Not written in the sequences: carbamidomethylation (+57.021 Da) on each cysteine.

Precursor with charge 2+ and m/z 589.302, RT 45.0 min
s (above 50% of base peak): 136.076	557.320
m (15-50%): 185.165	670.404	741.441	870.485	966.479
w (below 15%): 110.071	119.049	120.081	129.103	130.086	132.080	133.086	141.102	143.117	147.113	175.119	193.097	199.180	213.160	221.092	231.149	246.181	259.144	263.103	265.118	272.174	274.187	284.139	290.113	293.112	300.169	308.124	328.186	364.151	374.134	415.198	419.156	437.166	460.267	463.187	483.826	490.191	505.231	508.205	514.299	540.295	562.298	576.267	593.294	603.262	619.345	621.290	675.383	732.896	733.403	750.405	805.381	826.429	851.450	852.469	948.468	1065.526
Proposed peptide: SGYQ(deam)ALPWVR
Probability: 99%
Molecular formula: C55H80N14O15
Intensity explained: 63%
Cleavages seen: 7 of 9
Fragment annotation: 557.32 = y4 | 136.08 = Y immonium | 741.44 = y6 | 670.40 = y5 | 870.49 = y7 | 308.12 = b3 | 293.11 = internal-YQ(deam) | 175.12 = y1 | 508.21 = b5 | 364.15 = internal-YQ(deam)A | 419.16 = b4-H2O | 490.19 = b5-H2O | 621.29 = b6 | 437.17 = b4 | 265.12 = internal-YQ(deam)-CO | 193.10 = internal-GY-CO | 540.30 = y4-NH3 | 221.09 = internal-GY | 593.29 = a6 | 460.27 = y3 | 290.11 = b3-H2O | 274.19 = y2 | 284.14 = internal-PW

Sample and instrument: Organism of origin: Homo sapiens. Proteolysis was carried out with trypsin. Method used for fragmentation: HCD.